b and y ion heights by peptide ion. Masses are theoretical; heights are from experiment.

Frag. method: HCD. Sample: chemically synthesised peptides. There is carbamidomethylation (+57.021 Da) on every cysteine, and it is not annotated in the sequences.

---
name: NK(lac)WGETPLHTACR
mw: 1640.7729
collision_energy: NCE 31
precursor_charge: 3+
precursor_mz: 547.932
peakList:
  175.119: 614  # y1
  203.597: 3  # y3++
  315.166: 421  # b2
  406.187: 24  # y3
  501.246: 999  # b3
  558.267: 42  # b4
  571.275: 47  # y10++
  788.357: 7  # b6
  998.494: 17  # b8
  1141.542: 40  # y10

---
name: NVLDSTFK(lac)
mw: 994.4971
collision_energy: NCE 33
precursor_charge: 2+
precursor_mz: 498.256
peakList:
  214.119: 795  # b2
  327.203: 470  # b3
  366.202: 999  # y2

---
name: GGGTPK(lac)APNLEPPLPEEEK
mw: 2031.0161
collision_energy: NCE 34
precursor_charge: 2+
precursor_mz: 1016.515
peakList:
  115.050: 137  # b2
  147.113: 404  # y1
  172.072: 194  # b3
  276.155: 204  # y2
  570.288: 999  # b6
  1180.610: 216  # y10
  1191.600: 144  # b12
  1288.653: 137  # b13

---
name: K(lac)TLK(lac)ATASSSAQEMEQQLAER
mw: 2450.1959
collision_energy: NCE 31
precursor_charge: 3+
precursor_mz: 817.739
peakList:
  175.119: 547  # y1
  304.162: 202  # y2
  308.189: 41  # b4++
  343.708: 11  # b5++
  372.704: 9  # y6++
  375.199: 539  # y3
  394.232: 68  # b6++
  415.255: 274  # b3
  429.750: 133  # b7++
  473.266: 297  # b8++
  488.283: 146  # y4
  502.745: 19  # y8++
  615.371: 163  # b4
  616.341: 82  # y5
  666.814: 30  # y11++
  686.408: 100  # b5
  724.367: 37  # b13++
  744.400: 240  # y6
  787.456: 110  # b6
  858.493: 66  # b7
  873.442: 345  # y7
  945.525: 36  # b8
  982.467: 8  # b17++
  1004.483: 999  # y8
  1032.557: 10  # b9
  1119.589: 10  # b10
  1133.526: 359  # y9
  1190.626: 24  # b11
  1261.584: 83  # y10
  1318.685: 22  # b12
  1447.728: 32  # b13